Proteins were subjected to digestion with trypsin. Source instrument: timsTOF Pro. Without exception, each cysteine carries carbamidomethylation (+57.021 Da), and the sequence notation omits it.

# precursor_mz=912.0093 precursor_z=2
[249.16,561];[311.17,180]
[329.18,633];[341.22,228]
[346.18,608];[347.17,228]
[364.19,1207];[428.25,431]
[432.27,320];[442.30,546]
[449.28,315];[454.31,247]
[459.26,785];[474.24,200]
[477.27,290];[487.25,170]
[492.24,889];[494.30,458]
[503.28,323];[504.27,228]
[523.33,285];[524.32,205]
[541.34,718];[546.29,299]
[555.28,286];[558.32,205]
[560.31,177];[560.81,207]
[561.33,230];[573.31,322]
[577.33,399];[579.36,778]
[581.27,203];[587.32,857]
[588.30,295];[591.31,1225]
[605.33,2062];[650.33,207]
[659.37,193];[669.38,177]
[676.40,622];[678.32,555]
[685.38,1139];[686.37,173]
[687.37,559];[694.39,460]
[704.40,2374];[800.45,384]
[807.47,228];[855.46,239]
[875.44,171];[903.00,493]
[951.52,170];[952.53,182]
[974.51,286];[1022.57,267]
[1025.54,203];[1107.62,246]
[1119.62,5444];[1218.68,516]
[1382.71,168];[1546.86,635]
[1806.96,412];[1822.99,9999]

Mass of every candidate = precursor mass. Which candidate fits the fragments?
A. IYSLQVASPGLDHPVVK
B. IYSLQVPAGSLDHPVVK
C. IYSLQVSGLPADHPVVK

B. b and y ion matches: 13 for A, 15 for B and 12 for C.

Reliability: almost certain
Annotated peaks: 249.16: a2; 329.18: SLQ internal; 346.18: b3-H2O; 364.19: b3; 428.25: SLQV internal; 442.30: y4; 449.28: a4; 459.26: b4-H2O; 477.27: b4; 492.24: YSLQ internal; 503.28: y10-NH3²⁺; 560.31: y11²⁺; 560.81: y11²⁺ iso1; 577.33: a5; 579.36: y5; 587.32: b5-H2O; 588.30: b5-NH3; 605.33: b5; 676.40: a6; 687.37: b6-NH3; 694.39: y6; 704.40: b6; 807.47: y7; 855.46: y16²⁺; 903.00: precursor-H2O²⁺; 951.52: y9; 952.53: y9 iso1; 1022.57: y10; 1119.62: y11; 1218.68: y12; 1546.86: y15; 1822.99: precursor